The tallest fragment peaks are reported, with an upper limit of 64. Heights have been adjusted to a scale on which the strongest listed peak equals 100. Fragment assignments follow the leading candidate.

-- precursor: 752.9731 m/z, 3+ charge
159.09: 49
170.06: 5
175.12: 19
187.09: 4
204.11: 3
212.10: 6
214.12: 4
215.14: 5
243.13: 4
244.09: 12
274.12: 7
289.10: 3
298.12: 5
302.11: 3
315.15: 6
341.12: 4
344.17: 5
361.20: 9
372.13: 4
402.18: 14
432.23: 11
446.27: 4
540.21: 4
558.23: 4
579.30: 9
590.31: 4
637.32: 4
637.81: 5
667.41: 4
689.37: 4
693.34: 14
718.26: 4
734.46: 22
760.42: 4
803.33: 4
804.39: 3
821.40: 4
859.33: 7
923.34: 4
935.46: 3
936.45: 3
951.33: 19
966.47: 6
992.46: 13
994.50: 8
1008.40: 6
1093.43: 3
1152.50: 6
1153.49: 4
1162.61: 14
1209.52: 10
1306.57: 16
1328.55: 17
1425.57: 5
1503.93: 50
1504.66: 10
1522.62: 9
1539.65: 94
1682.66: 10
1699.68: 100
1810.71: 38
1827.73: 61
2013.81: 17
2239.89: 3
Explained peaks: no assignments
Suggested sequence: not identified
Precursor neutral mass: 2255.897 Da

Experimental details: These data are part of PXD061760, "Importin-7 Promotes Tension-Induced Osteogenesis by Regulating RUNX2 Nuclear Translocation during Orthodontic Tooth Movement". Origin (species): Rattus norvegicus. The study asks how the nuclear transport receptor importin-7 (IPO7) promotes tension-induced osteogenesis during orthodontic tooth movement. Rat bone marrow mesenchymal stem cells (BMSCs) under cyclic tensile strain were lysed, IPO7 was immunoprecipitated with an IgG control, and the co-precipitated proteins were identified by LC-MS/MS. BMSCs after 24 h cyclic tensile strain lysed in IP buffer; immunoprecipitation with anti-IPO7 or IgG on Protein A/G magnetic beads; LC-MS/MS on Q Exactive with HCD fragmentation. The sample: material: bone marrow mesenchymal stem cells (lysate); pull-down: anti-IPO7 antibody; extract: immunoprecipitate. Proteins were cut into peptides with trypsin. The data come from Q Exactive. Fragment m/z values are singly charged equivalents where a charge could be assigned, and as recorded otherwise.